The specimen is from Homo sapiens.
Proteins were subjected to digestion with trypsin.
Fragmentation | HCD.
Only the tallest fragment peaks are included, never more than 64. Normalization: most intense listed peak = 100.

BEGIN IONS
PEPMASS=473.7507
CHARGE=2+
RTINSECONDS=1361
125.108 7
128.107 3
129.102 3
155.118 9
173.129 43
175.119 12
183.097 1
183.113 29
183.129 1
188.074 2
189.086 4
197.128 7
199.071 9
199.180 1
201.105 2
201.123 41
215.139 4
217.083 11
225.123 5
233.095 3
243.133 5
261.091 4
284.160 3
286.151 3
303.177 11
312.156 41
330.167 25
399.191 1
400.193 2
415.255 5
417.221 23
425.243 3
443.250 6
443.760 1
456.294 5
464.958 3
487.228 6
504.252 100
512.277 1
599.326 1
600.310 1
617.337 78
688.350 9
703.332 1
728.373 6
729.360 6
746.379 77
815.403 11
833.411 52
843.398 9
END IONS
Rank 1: LSELSNQR, secure
Mods: none
Intensity explained: 89%
Backbone bonds with an ion: 7 of 7
Organism: Homo sapiens
Observed mass: 945.487 Da
Peak labels: 504.252 [y4], 617.337 [y5], 746.379 [y6], 833.411 [y7], 173.129 [a2], 201.123 [b2], 312.156 [b3-H2O], 183.113 [b2-H2O], 330.167 [b3], 417.221 [y3], 175.119 [y1], 217.083 [internal-SE], 303.177 [y2], 815.403 [y7-H2O], 199.071 [internal-SE-H2O], 443.250 [b4], 487.228 [y4-NH3], 729.360 [y6-NH3], 728.373 [y6-H2O], 243.133 [internal-EL], 225.123 [internal-EL-H2O], 415.255 [a4], 215.139 [internal-EL-CO], 189.086 [internal-SE-CO], 286.151 [y2-NH3], 425.243 [b4-H2O], 400.193 [y3-NH3], 599.326 [y5-H2O], 512.277 [b5-H2O], 600.310 [y5-NH3]